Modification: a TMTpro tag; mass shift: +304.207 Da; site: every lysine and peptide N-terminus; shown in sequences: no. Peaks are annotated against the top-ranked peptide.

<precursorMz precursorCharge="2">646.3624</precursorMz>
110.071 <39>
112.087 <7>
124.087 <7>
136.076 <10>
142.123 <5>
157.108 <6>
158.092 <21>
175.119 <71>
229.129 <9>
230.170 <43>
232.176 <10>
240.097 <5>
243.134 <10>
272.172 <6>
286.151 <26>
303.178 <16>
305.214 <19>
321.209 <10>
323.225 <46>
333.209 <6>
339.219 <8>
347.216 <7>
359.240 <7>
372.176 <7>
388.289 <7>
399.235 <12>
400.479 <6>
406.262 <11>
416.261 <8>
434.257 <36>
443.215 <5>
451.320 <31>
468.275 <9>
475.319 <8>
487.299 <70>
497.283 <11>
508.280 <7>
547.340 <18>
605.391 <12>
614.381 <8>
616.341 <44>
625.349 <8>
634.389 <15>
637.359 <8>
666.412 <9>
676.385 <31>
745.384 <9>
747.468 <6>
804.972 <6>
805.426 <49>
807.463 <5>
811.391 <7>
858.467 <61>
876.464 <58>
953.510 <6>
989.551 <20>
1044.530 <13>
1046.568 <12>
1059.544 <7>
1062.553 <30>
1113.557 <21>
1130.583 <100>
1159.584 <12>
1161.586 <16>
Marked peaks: 112.087 [R-17 immonium]; 157.108 [y1-18]; 158.092 [y1-17]; 175.119 [y1]; 229.129 [y2-17]; 243.134 [int. LE]; 286.151 [y3-17]; 303.178 [y3]; 305.214 [cleaved tag]; 372.176 [int. LEE]; 399.235 [y4-17]; 406.262 [a1]; 416.261 [y4]; 434.257 [b1]; 443.215 [int. LEEA]; 487.299 [y5]; 547.340 [b2]; 616.341 [y6]; 637.359 [prec-18^2]; 676.385 [b3]; 745.384 [y7]; 805.426 [b4]; 858.467 [y8]; 876.464 [b5]; 989.551 [b6]; 1046.568 [b7]
Ranking:
* ELEEALGAR | 99%
PTMs: only the fixed ones | Theoretical neutral mass: 1290.7104 Da | Error: -0.1 ppm | Bonds covered: 8 of 8 | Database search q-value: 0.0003 | From protein: Synemin (Synm, Q70IV5) | Organism: Mus musculus | Neutral mass: 1290.710 Da

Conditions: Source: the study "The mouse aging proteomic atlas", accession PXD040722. Organism of origin: Mus musculus. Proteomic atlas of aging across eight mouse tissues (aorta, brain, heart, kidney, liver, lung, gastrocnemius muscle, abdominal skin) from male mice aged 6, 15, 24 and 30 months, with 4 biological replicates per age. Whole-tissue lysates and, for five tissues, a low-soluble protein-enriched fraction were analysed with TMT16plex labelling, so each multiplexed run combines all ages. Experimental condition: strain: C57BL/6J; genotype: wild type; mixed in run: ages 6, 15, 24 and 30 months. The peptides come from proteins digested with trypsin. Analysis was carried out on Orbitrap Fusion Lumos.